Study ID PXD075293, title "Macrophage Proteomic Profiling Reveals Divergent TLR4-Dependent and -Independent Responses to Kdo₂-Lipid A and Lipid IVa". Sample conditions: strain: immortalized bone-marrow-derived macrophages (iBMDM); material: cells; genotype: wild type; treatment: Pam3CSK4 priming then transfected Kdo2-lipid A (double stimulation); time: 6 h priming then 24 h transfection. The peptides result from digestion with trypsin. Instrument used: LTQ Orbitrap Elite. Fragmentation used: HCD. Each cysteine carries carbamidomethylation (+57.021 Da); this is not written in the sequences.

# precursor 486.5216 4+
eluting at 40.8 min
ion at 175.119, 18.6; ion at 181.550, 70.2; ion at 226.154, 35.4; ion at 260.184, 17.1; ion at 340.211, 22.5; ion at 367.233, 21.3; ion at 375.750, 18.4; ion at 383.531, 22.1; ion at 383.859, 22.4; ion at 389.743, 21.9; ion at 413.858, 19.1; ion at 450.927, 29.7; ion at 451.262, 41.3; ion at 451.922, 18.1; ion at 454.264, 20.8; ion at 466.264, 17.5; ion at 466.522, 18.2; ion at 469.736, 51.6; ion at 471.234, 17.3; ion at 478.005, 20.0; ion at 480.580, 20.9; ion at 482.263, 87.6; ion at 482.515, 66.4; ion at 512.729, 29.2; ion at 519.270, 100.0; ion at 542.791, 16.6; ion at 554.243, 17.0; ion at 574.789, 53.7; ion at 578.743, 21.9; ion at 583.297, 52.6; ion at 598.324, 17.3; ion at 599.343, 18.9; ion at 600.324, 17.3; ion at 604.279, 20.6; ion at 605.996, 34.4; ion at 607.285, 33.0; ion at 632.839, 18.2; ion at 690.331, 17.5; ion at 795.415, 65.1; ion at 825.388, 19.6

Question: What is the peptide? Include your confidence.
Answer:
* KPKPIDVQVITHHM(+15.99)QR	good

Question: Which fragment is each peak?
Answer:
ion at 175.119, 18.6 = y1; ion at 181.550, 70.2 = ?; ion at 226.154, 35.4 = b2; ion at 260.184, 17.1 = ?; ion at 340.211, 22.5 = b6^2; ion at 367.233, 21.3 = ?; ion at 375.750, 18.4 = ?; ion at 383.531, 22.1 = ?; ion at 383.859, 22.4 = ?; ion at 389.743, 21.9 = b7^2; ion at 413.858, 19.1 = ?; ion at 450.927, 29.7 = ?; ion at 451.262, 41.3 = ?; ion at 451.922, 18.1 = ?; ion at 454.264, 20.8 = KPID internal; ion at 466.264, 17.5 = ?; ion at 466.522, 18.2 = ?; ion at 469.736, 51.6 = y7^2; ion at 471.234, 17.3 = ?; ion at 478.005, 20.0 = ?; ion at 480.580, 20.9 = ?; ion at 482.263, 87.6 = prec-17^4; ion at 482.515, 66.4 = prec-17^4 M+1; ion at 512.729, 29.2 = ?; ion at 519.270, 100.0 = y8^2; ion at 542.791, 16.6 = ?; ion at 554.243, 17.0 = ?; ion at 574.789, 53.7 = y9-17^2; ion at 578.743, 21.9 = ?; ion at 583.297, 52.6 = y9^2; ion at 598.324, 17.3 = ?; ion at 599.343, 18.9 = ?; ion at 600.324, 17.3 = ?; ion at 604.279, 20.6 = ?; ion at 605.996, 34.4 = ?; ion at 607.285, 33.0 = ?; ion at 632.839, 18.2 = y10^2; ion at 690.331, 17.5 = ?; ion at 795.415, 65.1 = y13^2; ion at 825.388, 19.6 = y6